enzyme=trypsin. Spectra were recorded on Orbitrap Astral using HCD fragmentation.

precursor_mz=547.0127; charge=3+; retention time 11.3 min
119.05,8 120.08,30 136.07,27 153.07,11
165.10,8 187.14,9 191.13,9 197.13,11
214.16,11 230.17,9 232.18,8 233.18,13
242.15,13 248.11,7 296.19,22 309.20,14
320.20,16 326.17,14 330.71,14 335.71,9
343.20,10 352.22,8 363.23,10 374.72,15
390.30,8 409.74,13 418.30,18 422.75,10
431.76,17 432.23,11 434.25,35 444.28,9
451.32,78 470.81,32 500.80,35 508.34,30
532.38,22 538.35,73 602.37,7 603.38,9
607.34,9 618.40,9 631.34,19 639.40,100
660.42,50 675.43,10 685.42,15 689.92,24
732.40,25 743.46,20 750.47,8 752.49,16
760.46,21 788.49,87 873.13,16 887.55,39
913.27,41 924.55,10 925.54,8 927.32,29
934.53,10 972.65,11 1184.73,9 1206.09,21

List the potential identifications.
[+304.2071]-EILQVITSK[+304.2071] (confidence 99%)

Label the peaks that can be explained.
320.20 is y3 2+, 434.25 is b1, 451.32 is y1, 538.35 is y2, 603.38 is y8 2+, 639.40 is y3, 660.42 is b3, 752.49 is y4, 788.49 is b4, 887.55 is b5

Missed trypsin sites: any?
Zero.